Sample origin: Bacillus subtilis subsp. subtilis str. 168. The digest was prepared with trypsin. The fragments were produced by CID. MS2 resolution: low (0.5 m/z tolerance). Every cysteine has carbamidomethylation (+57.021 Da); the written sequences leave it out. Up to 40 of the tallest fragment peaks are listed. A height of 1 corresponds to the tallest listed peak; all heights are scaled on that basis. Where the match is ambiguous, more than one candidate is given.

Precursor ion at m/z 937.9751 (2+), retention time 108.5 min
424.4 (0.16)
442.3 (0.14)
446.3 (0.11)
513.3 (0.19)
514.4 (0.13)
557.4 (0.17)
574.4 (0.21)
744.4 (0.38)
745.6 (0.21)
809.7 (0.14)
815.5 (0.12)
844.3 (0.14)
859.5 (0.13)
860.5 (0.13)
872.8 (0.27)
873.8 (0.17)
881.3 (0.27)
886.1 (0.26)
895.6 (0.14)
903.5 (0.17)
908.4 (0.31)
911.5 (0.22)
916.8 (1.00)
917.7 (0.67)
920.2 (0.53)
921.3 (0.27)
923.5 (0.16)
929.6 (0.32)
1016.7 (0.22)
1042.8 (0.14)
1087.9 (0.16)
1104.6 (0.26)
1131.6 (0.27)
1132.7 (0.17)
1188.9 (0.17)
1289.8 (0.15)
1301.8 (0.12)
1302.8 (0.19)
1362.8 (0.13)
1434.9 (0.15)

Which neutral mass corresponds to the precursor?
1873.936 Da, where the mass equals 2 times (m/z − 1.00728).

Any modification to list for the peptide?
Yes, the peptide has carbamylation on the N-terminus.

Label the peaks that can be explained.
744.4  y7+
929.6  y10+
881.3  y19++
1131.6  b13+
1016.7  y11+
574.4  y5+
745.6  y7+ M+1
513.3  b5+
557.4  y5-NH3+
1132.7  b13+ M+1
424.4  b4-H2O+
442.3  b4+
859.5  b9+
1362.8  y15+
1301.8  b15+
815.5  y8+
446.3  y4+

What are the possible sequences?
#1 [+43.0058]-ALTIAGSDSSGGAGIQADLK (0.85)

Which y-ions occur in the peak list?
y4, y5, y7, y8, y10, y11, y15 and y19.

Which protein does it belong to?
Pyridoxine kinase (pdxK, P39610), residues 6 to 25.

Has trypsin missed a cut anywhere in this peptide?
There are none.